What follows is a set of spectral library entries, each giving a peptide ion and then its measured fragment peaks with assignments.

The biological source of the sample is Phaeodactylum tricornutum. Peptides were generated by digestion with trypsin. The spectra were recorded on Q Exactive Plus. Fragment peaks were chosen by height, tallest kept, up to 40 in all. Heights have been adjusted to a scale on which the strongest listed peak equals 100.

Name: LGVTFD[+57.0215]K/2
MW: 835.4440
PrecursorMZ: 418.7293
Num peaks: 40
70.065 15
71.086 3
72.081 34 Imm-V
74.060 4 Imm-T
75.056 2
84.045 4
84.081 8 Imm-K-NH3
86.097 100 Imm-L/I
101.071 3
120.080 24 Imm-F
127.086 2
129.065 3
129.102 15 y1-H2O
130.086 4 y1-NH3
136.075 9
143.117 5 a2
145.060 3
147.112 7 y1
149.022 2
155.081 5
171.112 8 b2
175.118 14
196.143 10
197.127 5
199.179 3
201.122 4 int VT
214.154 6
219.148 2
221.127 2
224.138 5
310.174 3
319.159 12 y2
352.195 3
358.206 2
369.222 14
466.226 5 y3
482.306 5
567.273 7 y4
595.388 8
723.363 5 y6
Match probability: 90%

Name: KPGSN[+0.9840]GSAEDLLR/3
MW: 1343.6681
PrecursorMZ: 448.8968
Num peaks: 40
101.071 10
102.055 55 Imm-E
110.071 54
120.080 52
129.101 67
130.085 11
131.081 13 int SA-CO
136.075 36
143.117 13
147.112 12
149.022 20
155.080 12 int PG
158.091 14 y1-NH3
159.075 10 int SA
173.091 13 int AE-CO
173.127 8
175.118 100 y1
200.138 9
201.085 8 int AE
201.122 17 int DL-CO
223.154 9
226.153 11 b2
229.115 9 int DL
242.111 9 int PGS
271.174 14 y2-NH3
283.140 8
288.201 69 y2
327.662 9
357.137 11 int PGSN[+0.9840]
401.284 63 y3
485.231 10 b5
516.310 94 y4
542.252 16 b6
611.272 29 b7-H2O
627.342 23 y5-H2O
629.282 27 b7
645.351 60 y5
682.307 9 b8-H2O
700.320 26 b8
716.386 15 y6
Match probability: 95%